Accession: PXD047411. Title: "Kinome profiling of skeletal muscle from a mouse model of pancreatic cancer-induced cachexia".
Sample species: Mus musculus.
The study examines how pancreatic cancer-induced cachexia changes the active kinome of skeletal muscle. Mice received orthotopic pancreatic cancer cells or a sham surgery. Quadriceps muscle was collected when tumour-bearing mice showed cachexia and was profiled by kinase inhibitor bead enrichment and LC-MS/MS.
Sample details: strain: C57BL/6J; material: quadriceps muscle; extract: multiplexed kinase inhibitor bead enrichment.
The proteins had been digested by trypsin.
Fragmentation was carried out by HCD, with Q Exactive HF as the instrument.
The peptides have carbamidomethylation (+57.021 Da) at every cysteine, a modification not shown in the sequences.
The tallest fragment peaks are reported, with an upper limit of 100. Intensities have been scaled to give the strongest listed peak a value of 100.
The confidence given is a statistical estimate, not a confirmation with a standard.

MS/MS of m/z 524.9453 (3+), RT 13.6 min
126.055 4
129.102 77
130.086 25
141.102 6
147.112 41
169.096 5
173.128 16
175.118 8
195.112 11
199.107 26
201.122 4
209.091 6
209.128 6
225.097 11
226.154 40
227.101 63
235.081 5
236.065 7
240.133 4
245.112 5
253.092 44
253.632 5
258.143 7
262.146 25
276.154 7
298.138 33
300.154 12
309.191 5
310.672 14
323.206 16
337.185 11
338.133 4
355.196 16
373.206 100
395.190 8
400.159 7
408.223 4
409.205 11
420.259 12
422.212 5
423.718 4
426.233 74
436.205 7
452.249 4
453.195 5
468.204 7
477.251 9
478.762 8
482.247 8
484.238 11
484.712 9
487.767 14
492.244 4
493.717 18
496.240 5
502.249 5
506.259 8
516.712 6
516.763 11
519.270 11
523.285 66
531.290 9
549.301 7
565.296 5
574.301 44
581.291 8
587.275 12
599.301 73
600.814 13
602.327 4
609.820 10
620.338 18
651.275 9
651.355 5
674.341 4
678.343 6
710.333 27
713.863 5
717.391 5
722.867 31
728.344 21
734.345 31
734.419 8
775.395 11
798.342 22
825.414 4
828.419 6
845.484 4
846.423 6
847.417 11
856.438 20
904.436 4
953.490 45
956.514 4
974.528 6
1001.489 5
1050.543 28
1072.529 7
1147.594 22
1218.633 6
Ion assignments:
m/z 147.112: y1+ +K
m/z 276.154: y2+ +E
m/z 373.206: y3+ +P
m/z 502.249: y4+ +E
m/z 599.301: y5+ +P
m/z 300.154: y5++
m/z 728.344: y6+ +E
m/z 856.438: y7+ +K
m/z 953.490: y8+ +P
m/z 477.251: y8++
m/z 1050.543: y9+ +P
m/z 1147.594: y10+ +P
m/z 574.301: y10++
m/z 1218.633: y11+ +A
m/z 609.820: y11++
m/z 674.341: y12++ +E
m/z 722.867: y13++ +P
m/z 482.247: y13+++
m/z 226.154: b2+ +KP
m/z 355.196: b3+ +E
m/z 426.233: b4+ +A
m/z 523.285: b5+ +P
m/z 262.146: b5++
m/z 620.338: b6+ +P
m/z 310.672: b6++
m/z 717.391: b7+ +P
m/z 845.484: b8+ +K
m/z 974.528: b9+ +E
m/z 487.767: b9++
m/z 600.814: b11++ +PE
m/z 713.863: b13++ +PE
m/z 129.102: y1-H2O+
m/z 130.086: y1-NH3+
m/z 258.143: y2-H2O+
m/z 484.238: y4-H2O+
m/z 581.291: y5-H2O+
m/z 710.333: y6-H2O+
m/z 565.296: y10-H2O++
m/z 209.128: b2-NH3+
m/z 337.185: b3-H2O+
m/z 169.096: b3-H2O++
m/z 408.223: b4-H2O+
m/z 409.205: b4-NH3+
m/z 506.259: b5-NH3+
m/z 253.632: b5-NH3++
m/z 602.327: b6-H2O+
m/z 956.514: b9-H2O+
m/z 478.762: b9-H2O++
m/z 519.270: p-NH3+++
m/z 195.112: PP internal
m/z 199.107: PE-CO internal
m/z 209.091: PE-H2O internal
m/z 227.101: PE internal
m/z 298.138: PEA internal
m/z 323.206: PPK internal
m/z 395.190: PEAP internal
m/z 420.259: PPPK internal
m/z 452.249: PPKE internal
m/z 453.195: EPEP internal
m/z 492.244: PEAPP internal
m/z 549.301: PPPKE internal
m/z 678.343: PPKEPE internal
Matches:
  KPEAPPPKEPEPEK [99%]
PTMs: none
Formula: C71H113N17O23
Error: -3.5 ppm
Bonds covered: 13 of 13
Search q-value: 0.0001
Neutral mass: 1571.814 Da